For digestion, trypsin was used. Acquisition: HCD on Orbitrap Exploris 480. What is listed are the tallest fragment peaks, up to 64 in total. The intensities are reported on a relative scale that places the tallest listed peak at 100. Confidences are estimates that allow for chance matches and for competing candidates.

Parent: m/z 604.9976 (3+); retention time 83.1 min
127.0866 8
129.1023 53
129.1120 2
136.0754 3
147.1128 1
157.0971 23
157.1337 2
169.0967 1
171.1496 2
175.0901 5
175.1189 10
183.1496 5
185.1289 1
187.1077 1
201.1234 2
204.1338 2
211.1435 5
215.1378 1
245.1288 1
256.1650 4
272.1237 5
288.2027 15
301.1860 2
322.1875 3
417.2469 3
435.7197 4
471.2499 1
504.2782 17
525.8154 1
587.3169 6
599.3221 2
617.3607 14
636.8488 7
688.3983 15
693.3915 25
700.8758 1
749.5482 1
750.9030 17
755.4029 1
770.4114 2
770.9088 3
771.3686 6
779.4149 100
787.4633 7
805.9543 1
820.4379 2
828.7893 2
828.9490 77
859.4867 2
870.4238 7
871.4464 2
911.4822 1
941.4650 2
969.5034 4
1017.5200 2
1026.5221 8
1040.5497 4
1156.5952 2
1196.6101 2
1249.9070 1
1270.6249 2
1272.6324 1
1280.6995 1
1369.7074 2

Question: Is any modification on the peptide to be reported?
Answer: Modifications to report: none.

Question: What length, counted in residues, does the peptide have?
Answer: Residue count: 17.

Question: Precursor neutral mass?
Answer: Neutral mass: 1811.971 Da; formula: (m/z − 1.00728) × 3.

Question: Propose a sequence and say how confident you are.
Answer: GVVGDIVRDDVALSELR, high, 99%

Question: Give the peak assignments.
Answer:
a2	129.1023
immonium R	129.1120
b2	157.0971
int. AL-CO	157.1337
y1	175.1189
int. AL	185.1289
int. LS	201.1234
b3	256.1650
int. VGD	272.1237
y2	288.2027
y3	417.2469
y4	504.2782
y10 2+	587.3169
parent-NH3 3+	599.3221
y5	617.3607
y11 2+	636.8488
y6	688.3983
y12 2+	693.3915
y13 2+	750.9030
y14-H2O 2+	770.4114
y14-NH3 2+	770.9088
y14 2+	779.4149
y7	787.4633
y15-NH3 2+	820.4379
y15 2+	828.9490
y9	1017.5200
b10	1026.5221
y10-NH3	1156.5952

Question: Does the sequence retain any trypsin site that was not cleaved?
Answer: 1 (after R8).

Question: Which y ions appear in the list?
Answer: y1, y2, y3, y4, y5, y6, y7, y9, y10, y11, y12, y13, y14 and y15.

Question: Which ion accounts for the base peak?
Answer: m/z 779.4149 is identified as y14 2+, representing the last 14 residues (GDIVRDDVALSELR), charge 2+.